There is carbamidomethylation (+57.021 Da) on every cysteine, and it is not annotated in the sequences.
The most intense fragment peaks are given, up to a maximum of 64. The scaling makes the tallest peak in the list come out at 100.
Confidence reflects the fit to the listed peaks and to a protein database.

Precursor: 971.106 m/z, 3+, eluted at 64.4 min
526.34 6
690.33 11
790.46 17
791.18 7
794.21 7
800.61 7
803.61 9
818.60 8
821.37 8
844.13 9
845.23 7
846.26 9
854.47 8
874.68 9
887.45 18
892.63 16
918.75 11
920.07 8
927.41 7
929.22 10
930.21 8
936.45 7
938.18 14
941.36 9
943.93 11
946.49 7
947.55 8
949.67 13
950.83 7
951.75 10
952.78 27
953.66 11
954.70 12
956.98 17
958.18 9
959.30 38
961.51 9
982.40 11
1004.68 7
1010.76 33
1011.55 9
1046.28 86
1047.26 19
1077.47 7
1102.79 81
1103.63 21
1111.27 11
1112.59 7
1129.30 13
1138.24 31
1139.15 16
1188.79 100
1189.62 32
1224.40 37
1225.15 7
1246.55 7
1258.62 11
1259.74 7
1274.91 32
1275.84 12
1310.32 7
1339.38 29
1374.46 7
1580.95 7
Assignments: 526.34 -> y4, 854.47 -> y7, 982.40 -> y8, 1111.27 -> y9, 1258.62 -> y10, 800.61 -> y13++, 929.22 -> y15++, 1010.76 -> y16++, 1046.28 -> y17++, 1102.79 -> y18++, 1138.24 -> y19++, 1188.79 -> y20++, 1224.40 -> y21++, 1274.91 -> y22++, 1339.38 -> y23++, 821.37 -> b8, 920.07 -> y15-H2O++, 690.33 -> b7-H2O, 818.60 -> b15-H2O++, 892.63 -> b9 or b16-NH3++, 1129.30 -> b20++ or y19-H2O++, 1259.74 -> y10 isotope
Top candidate: FSETATAIAYEQHGFFEQAQESYEK
P(correct): 99%
Could also be: n/a
Modifications: none | Calculated monoisotopic mass: 2910.2984 Da | Explained intensity: 54% | Backbone bonds with an ion: 15 of 24 | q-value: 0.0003

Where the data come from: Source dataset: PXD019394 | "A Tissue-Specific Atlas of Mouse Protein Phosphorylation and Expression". Organism: Mus musculus. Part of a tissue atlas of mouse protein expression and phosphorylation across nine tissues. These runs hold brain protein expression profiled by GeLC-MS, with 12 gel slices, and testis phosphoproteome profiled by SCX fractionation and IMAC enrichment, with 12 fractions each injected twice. For digestion, trypsin was used. Instrument: LTQ Orbitrap (fragmentation by CID). Fragment tolerance: 0.5 m/z.